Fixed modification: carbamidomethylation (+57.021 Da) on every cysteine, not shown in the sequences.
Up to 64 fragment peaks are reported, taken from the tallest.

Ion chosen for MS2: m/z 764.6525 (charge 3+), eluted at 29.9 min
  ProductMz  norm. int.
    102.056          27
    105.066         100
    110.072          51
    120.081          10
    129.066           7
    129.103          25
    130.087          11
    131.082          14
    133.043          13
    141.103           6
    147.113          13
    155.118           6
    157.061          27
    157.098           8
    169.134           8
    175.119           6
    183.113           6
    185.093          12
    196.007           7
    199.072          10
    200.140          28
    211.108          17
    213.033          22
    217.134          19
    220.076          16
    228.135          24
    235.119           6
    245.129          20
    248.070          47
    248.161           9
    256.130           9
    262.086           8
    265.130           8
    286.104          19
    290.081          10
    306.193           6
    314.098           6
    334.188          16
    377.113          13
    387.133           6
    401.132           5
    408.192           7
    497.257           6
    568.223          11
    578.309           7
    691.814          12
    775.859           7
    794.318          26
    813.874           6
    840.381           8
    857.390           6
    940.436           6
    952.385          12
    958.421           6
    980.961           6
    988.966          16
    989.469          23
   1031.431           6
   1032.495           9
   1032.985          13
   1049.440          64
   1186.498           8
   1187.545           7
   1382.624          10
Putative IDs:
1. SCESDSPFPVHPGTPECCTK: 99%
Modifications: only the fixed ones; Molecular formula: C94H142N26O35S3; Calculated monoisotopic mass: 2290.9293 Da; Mass error: +2.8 ppm; Explained intensity: 46%; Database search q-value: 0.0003; Source protein: Vitamin D-binding protein (GC, F6T0P6); Order taken from the database: S1-C2, S4-D5, P7-F8, P9-V10, G13-T14, P15-E16
Peak assignments: {"102.056": "Imm-E", "110.072": "Imm-H", "120.081": "Imm-F", "129.103": "y1-H2O", "130.087": "y1-NH3", "133.043": "Imm-C(cam)", "147.113": "y1", "220.076": "a2", "248.070": "b2", "248.161": "y2", "256.130": "int PGT", "334.188": "int PVH", "377.113": "b3", "387.133": "int PEC", "408.192": "y3", "568.223": "y4", "578.309": "int PFPVH", "691.814": "y12++", "794.318": "y6", "813.874": "y14++", "857.390": "y15++", "952.385": "y8", "958.421": "y17++", "1031.431": "y9-H2O", "1049.440": "y9", "1186.498": "y10", "1382.624": "y12"}

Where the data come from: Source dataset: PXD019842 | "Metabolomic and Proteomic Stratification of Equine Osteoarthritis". The sample under study is from Equus caballus. Conditions of this sample: material: synovial fluid; extract: native (no depletion). Enzymatic digestion was performed using trypsin. Spectra from Q Exactive.